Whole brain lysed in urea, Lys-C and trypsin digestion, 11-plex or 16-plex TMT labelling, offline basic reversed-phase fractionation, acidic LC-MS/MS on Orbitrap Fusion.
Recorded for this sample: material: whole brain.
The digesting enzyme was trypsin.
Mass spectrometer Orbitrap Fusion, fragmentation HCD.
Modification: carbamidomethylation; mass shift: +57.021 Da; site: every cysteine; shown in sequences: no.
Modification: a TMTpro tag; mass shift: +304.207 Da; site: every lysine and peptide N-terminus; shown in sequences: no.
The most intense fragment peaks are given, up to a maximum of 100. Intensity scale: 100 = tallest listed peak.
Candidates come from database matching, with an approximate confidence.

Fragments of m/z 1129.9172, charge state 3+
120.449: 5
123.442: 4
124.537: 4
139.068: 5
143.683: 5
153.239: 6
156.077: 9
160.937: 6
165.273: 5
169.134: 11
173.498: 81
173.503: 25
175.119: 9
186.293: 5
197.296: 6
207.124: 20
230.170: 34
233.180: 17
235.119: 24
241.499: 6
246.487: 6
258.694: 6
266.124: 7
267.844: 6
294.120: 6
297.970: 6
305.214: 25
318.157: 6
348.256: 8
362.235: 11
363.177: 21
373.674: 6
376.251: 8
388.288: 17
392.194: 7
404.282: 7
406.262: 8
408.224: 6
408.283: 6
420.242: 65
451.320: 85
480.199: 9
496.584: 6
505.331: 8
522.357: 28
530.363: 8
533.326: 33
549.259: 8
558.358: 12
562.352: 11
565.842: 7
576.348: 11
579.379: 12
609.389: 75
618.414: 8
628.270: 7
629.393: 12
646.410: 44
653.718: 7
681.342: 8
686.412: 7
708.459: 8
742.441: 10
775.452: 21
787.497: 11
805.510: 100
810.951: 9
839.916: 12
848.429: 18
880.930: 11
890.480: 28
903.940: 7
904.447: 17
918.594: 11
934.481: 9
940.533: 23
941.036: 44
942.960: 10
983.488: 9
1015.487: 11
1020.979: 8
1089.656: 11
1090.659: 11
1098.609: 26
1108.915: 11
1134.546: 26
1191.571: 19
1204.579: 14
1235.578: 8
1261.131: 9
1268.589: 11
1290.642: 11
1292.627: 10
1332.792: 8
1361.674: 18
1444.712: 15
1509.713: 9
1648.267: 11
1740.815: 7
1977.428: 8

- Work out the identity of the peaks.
  451.320 y1, 522.357 y2, 609.389 y3, 708.459 y4, 805.510 y5, 918.594 y6, 1089.656 y8, 420.242 b1, 533.326 b2, 646.410 b3, 775.452 b4, 890.480 b5, 1134.546 b7, 1191.571 b8, 1290.642 b9, 1361.674 b10, 1235.578 b19 2+, 787.497 y5-H2O, 1444.712 b11-CH4SO, 505.331 a2, 618.414 a3, 207.124 PH-CO internal, 235.119 PH internal, 266.124 HQ internal, 363.177 PHQ internal, 549.259 PHQW internal, 305.214 intact tag, 1090.659 y8 isotope

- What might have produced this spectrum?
  DIIEDEDGVAM(ox)PHQWLEGNLPVSAK [0.99]

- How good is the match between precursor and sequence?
  Taking 1129.9177 as the calculated m/z, the error equals -0.5 ppm.

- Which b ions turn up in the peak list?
  b1, b2, b3, b4, b5, b7, b8, b9, b10 and b19.

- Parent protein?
  Diacylglycerol kinase (Dgkh, D3ZSZ6), residues 427 to 451.

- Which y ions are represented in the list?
  y1, y2, y3, y4, y5, y6 and y8.